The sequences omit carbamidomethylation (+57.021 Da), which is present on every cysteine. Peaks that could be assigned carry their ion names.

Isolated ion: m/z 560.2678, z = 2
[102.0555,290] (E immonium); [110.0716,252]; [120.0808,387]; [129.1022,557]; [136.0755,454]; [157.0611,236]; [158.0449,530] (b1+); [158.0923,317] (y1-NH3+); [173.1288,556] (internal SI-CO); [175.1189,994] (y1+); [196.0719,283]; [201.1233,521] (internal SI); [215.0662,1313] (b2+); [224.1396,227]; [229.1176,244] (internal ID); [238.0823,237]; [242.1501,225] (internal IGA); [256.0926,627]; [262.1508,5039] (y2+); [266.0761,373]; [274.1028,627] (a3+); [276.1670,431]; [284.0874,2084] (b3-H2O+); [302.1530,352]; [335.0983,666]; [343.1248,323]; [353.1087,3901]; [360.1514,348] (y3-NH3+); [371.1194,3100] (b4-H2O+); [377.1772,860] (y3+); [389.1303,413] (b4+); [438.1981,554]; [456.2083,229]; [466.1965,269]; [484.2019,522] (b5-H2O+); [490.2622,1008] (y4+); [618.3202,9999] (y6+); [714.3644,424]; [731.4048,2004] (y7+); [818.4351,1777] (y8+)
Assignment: (fo)-EGSSIGAIDSR - 90%
Modified residues: formylation on the N-terminus; Intensity explained: 75%; Cleavages seen: 9 of 10; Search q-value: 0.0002; Species: Mus musculus; Residues whose order the peaks leave open: G6-A7

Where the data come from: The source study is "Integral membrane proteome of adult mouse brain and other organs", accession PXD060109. Sample organism: Mus musculus. The sample: genotype: wild type; material: skeletal muscle; extract: integral membrane fraction (carbonate-extracted); time: adult. Proteolysis: trypsin.